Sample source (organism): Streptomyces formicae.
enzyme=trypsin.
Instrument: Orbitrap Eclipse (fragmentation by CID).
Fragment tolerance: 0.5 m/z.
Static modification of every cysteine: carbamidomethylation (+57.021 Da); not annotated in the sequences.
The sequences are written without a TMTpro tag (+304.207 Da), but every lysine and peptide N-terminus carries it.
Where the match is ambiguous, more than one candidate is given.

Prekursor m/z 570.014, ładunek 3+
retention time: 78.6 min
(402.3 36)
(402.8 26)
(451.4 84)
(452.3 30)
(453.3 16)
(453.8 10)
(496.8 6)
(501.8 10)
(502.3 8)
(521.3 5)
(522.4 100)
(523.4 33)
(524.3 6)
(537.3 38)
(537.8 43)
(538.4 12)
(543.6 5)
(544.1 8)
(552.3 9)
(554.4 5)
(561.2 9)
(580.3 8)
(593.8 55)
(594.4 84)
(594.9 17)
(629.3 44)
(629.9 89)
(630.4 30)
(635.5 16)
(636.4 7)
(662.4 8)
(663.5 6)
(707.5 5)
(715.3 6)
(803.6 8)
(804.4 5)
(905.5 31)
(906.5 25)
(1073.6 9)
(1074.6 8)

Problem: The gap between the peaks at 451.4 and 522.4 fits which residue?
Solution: Measured gap 71.0 versus residue mass 71.0: a match to alanine (A).

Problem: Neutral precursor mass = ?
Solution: Result 1707.020 Da; calc: (m/z − 1.00728) × 3.

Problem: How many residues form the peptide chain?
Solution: It has 10 residues.

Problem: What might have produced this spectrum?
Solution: FPINEPAIAK
Estimated confidence: 0.99

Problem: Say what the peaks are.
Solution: y(5)^2 = 402.3, y(1) = 451.4, b(5)^2 = 453.8, b(6)^2 = 501.8, a(2) = 521.3, y(2) = 522.4, y(2)+i = 523.4, b(7)^2 = 537.3, y(8)^2 = 580.3, b(8)^2 = 593.8, b(9)^2 = 629.9, y(3) = 635.5, y(3)+i = 636.4, b(3) = 662.4, y(5) = 803.6, y(5)+i = 804.4, b(5) = 905.5, b(7) = 1073.6